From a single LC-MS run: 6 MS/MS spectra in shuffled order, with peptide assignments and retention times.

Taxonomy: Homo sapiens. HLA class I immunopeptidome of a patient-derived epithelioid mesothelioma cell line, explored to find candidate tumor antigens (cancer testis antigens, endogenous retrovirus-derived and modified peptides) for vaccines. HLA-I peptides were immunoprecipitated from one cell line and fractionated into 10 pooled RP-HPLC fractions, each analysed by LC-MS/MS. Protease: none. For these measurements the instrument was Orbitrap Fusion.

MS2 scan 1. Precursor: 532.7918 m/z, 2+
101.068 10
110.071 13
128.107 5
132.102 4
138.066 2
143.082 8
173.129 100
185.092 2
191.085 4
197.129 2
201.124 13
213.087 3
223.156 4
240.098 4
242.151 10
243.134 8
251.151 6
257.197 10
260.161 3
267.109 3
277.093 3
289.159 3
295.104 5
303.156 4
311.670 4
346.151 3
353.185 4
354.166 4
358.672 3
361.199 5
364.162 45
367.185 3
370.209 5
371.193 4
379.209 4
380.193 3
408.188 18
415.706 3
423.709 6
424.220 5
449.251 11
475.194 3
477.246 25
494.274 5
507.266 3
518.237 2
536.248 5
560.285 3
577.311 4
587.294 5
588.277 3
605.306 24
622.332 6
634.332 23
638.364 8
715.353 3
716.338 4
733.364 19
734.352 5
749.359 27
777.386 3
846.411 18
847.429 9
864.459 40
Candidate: TVPEHIQQL (very strong, 99%)
Fragment ions: a2 173.129, int(PEH) 364.162, y7 864.459, int(PEHI) 477.246, int(PEHIQ) 605.306, int(PEHIQQ) 733.364, b2 201.124, immonium H 110.071, y2-H2O 242.151, y7-NH3 847.429, y2-NH3 243.134, y5 638.364, y3-H2O 370.209, y7-NH3++ 424.220, int(HIQ) 379.209, y1 132.102, y3-NH3 371.193, y2 260.161, int(HIQQ) 507.266, int(PEH-H2O) 346.151, int(EHI) 380.193
Eluted at 38.3 min

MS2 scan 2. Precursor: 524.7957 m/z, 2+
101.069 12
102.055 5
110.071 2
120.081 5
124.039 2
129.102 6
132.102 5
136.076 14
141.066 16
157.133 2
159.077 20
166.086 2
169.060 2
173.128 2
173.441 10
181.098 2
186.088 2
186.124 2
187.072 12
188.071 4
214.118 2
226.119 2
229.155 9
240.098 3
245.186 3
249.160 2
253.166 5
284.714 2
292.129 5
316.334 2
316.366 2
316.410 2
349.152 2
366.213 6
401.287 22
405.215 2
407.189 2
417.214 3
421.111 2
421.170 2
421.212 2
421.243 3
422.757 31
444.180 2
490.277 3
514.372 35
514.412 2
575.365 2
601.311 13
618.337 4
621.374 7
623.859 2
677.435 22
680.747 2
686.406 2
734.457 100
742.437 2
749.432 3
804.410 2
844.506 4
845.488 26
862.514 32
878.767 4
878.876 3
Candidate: GEQGYIRLI (very strong, 99%)
Fragment ions: y6 734.457, y4 514.372, y7 862.514, y7-NH3 845.488, y5 677.435, y3 401.287, a2 159.077, immonium Y 136.076, b2 187.072, y1 132.102, immonium E 102.055, y2 245.186, int(GYIR) 490.277, b2-H2O 169.060, int(QGY) 349.152, int(QG) 186.088
Eluted at 79.7 min

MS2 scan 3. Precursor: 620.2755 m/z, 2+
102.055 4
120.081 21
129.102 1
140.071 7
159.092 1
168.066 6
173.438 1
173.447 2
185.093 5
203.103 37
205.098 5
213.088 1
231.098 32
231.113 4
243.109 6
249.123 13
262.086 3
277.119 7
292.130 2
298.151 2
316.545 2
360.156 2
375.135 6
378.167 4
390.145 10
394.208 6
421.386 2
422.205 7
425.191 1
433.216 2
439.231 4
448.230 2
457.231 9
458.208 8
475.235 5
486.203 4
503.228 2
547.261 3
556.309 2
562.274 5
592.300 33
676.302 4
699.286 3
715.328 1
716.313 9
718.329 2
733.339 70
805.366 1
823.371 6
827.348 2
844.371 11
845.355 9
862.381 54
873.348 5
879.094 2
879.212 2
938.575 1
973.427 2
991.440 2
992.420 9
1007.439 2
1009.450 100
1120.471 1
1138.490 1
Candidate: TEFENGNRSW (very strong, 99%)
Fragment ions: y8 1009.450, y6 733.339, y7 862.381, a2 203.103, b2 231.098, immonium F 120.081, int(EF-CO) 249.123, y7-H2O 844.371, y7-NH3 845.355, y6-NH3 716.313, y8-NH3 992.420, int(EF) 277.119, y1 205.098, y4 562.274, immonium E 102.055, b3 378.167, y8-H2O 991.440, y2 292.130, b3-H2O 360.156, y3 448.230, immonium W 159.092, b2-H2O 213.088, y9 1138.490, y6-H2O 715.328
Eluted at 38.4 min

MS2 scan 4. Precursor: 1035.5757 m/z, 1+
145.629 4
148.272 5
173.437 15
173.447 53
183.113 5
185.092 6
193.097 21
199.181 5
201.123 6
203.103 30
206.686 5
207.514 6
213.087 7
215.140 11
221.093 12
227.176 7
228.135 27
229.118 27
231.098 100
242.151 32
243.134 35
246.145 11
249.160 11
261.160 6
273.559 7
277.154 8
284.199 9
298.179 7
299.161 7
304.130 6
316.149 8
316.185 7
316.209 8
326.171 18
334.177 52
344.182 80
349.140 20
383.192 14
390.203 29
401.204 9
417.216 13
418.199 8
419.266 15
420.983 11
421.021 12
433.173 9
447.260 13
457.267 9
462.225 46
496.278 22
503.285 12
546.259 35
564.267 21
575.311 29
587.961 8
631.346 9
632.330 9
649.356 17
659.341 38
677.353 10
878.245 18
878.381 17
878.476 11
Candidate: TELLGYLQV (very strong, 98%)
Fragment ions: b2 231.098, b3 344.182, int(LGY) 334.177, b6-H2O 659.341, a2 203.103, y2-H2O 228.135, b5-H2O 496.278, a6 649.356, int(LLGY) 447.260, y2 246.145, b6 677.353, b4 457.267, int(LLG) 284.199, a3 316.185
Eluted at 94.9 min

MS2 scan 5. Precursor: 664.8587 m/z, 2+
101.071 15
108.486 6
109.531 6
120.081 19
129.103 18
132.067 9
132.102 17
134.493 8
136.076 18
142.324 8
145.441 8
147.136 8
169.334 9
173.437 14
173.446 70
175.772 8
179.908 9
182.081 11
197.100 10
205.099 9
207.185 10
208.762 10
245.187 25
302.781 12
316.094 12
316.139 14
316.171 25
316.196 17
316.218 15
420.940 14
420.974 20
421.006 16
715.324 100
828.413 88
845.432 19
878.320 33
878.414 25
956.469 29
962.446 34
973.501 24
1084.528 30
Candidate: KQVEDDIQQLL (very strong, 99%)
Fragment ions: b6 715.324, b7 828.413, b9 1084.528, b8 956.469, y2 245.187, y1 132.102, immonium Q 101.071
Eluted at 94.0 min

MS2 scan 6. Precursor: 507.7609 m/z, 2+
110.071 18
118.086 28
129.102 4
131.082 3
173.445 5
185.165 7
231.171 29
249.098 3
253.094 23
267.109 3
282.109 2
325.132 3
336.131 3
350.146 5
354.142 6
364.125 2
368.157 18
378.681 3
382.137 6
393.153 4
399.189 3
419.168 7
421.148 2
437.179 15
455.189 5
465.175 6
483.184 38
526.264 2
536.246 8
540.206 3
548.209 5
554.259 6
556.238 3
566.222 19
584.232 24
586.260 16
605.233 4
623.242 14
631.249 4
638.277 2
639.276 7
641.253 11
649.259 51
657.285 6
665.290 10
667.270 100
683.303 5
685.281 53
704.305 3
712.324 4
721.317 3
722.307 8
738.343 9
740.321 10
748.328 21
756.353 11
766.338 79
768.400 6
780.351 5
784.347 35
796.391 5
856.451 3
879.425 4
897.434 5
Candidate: SEHTVETLV (very strong, 99%)
Fragment ions: b7-H2O 766.338, b7 784.347, y2 231.171, y1 118.086, immonium H 110.071, int(EHT) 368.157, b4-H2O 437.179, a7 756.353, b6-H2O 665.290, b5-H2O 536.246, b3 354.142, b5 554.259, b4 455.189, b8 897.434, int(EHT-H2O) 350.146, b6 683.303, b8-H2O 879.425, b3-H2O 336.131, a5 526.264
Eluted at 36.2 min